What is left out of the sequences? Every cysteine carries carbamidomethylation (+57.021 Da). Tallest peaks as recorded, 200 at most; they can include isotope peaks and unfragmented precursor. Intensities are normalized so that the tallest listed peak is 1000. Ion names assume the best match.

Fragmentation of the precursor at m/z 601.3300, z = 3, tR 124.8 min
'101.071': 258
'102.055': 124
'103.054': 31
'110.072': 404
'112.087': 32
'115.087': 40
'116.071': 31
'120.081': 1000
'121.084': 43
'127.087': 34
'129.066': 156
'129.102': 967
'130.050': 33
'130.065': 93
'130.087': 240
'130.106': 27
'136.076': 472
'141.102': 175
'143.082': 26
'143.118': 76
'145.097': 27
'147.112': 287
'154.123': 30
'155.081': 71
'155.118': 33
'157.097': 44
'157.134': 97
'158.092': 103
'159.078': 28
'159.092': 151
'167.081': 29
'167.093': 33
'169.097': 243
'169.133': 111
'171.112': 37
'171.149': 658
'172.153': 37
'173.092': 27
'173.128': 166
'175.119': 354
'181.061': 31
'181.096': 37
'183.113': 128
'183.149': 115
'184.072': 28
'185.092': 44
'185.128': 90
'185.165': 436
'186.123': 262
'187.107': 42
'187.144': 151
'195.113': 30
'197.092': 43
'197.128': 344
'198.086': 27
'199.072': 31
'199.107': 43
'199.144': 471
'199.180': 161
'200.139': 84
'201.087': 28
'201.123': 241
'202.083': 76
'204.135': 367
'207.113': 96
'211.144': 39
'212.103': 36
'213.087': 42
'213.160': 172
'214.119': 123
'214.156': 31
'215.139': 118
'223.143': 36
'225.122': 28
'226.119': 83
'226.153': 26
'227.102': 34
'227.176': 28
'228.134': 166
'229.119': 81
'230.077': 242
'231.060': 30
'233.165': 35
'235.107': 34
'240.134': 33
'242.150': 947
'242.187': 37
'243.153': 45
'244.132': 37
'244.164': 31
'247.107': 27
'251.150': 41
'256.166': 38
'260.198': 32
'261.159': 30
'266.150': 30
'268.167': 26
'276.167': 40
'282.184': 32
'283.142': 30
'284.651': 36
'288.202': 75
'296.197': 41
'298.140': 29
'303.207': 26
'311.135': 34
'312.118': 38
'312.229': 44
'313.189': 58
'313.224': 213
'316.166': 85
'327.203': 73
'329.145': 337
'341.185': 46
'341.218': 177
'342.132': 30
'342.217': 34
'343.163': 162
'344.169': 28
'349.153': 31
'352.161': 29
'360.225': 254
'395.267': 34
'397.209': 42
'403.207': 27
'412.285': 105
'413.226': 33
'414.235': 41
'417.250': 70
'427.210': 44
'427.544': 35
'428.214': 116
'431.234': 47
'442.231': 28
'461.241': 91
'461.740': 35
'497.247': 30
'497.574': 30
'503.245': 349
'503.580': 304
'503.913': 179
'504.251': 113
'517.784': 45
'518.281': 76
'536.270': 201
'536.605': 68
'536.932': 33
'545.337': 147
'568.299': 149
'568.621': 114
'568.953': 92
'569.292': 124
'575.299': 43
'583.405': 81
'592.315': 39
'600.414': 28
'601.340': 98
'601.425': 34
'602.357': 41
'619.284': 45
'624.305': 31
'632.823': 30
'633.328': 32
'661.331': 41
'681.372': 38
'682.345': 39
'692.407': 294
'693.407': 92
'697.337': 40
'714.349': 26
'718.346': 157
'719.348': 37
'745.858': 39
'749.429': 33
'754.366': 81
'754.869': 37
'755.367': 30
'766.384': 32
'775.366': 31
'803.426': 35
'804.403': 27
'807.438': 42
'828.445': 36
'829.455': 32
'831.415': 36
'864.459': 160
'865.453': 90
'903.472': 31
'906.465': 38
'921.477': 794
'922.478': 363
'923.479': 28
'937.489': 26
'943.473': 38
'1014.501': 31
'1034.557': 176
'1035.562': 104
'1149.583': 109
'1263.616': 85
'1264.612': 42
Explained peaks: y2 = 204.14, y3 = 261.16, y4 = 360.23, y5 = 417.25, y6 = 545.34, y7 = 692.41, y8 = 807.44, y9 = 864.46, y10 = 921.48, y10^2+ = 461.24, y11 = 1034.56, y11^2+ = 517.78, y12 = 1149.58, y12^2+ = 575.30, y13 = 1263.62, b2 = 129.07, b3 = 242.15, b4 = 341.22, y2-H2O = 186.12, y2-NH3 = 187.11, y3-NH3 = 244.13, y10-H2O = 903.47, y17-H2O^2+ = 828.45, a2 = 101.07, a3 = 214.16, a4 = 313.22, internal GVG = 214.12, internal LGG = 228.13, internal GGD = 230.08, internal LVV = 312.23, internal VVN = 313.19, internal VND = 329.15, internal NDL = 343.16, internal VVND = 428.21, internal VNDL = 442.23, immonium F = 120.08, immonium F 13C = 121.08, b3 13C = 243.15, internal NDL 13C = 344.17, y10^2+ 13C = 461.74, y7 13C = 693.41, y10 13C = 922.48, y10 13C2 = 923.48, y11 13C = 1035.56, y13 13C = 1264.61
Top hit: GALVVVNDLGGDFKGVGKG
Conf.: almost certain
Chemical formula: C80H132N22O25 | Monoisotopic mass: 1800.9734 Da | Precursor error: -2.9 ppm | Matched intensity: 37% | Cleavages seen: 15 of 18 | Source protein: Peroxisomal multifunctional enzyme type 2 (HSD17B4, P51659) | Species: Homo sapiens | Observed mass: 1800.968 Da

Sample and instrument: The sample derives from Homo sapiens. Precursors were fragmented using HCD.